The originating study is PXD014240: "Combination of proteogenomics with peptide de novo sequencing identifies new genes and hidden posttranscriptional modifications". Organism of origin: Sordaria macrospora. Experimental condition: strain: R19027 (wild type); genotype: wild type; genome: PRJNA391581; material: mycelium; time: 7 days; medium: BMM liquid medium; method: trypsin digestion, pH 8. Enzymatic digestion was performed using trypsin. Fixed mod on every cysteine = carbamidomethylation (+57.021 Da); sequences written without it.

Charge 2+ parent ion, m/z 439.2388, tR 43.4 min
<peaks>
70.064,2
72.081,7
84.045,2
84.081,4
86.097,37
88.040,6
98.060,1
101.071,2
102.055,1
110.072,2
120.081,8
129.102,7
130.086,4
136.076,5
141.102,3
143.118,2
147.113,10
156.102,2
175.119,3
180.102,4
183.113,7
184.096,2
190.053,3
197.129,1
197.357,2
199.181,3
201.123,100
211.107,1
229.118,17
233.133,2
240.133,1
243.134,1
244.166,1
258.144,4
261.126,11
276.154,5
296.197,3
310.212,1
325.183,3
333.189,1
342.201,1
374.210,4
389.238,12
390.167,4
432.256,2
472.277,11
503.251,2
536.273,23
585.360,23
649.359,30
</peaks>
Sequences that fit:
  DLIM[+15.9949]LEK | 99%
Chemical formula: C38H68N8O13S
Precursor error: +0.4 ppm
Backbone bonds with an ion: 5 of 6
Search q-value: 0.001
Protein: Dihydrodipicolinate synthetase (SMACR_07903, A0A8S8ZN77)
Position in protein: 364-370
Protein's organism: Sordaria macrospora
Precursor neutral mass: 876.463 Da
Order taken from the database: D1-L2
Assignments: 201.123 = a2, 86.097 = Imm-L/I, 649.359 = y5, 536.273 = y4, 585.360 = y5-CH4SO, 229.118 = b2, 389.238 = y3, 472.277 = y4-CH4SO, 261.126 = internal IM[+15.9949], 147.113 = y1, 129.102 = y1-H2O, 88.040 = a1, 276.154 = y2, 258.144 = y2-H2O, 374.210 = internal LIM[+15.9949], 390.167 = internal M[+15.9949]LE, 84.081 = Imm-K-NH3, 130.086 = y1-NH3, 325.183 = y5^2, 84.045 = Imm-E-H2O, 503.251 = internal IM[+15.9949]LE, 233.133 = internal IM[+15.9949]-CO, 342.201 = b3, 102.055 = Imm-E, 243.134 = internal LE, 211.107 = b2-H2O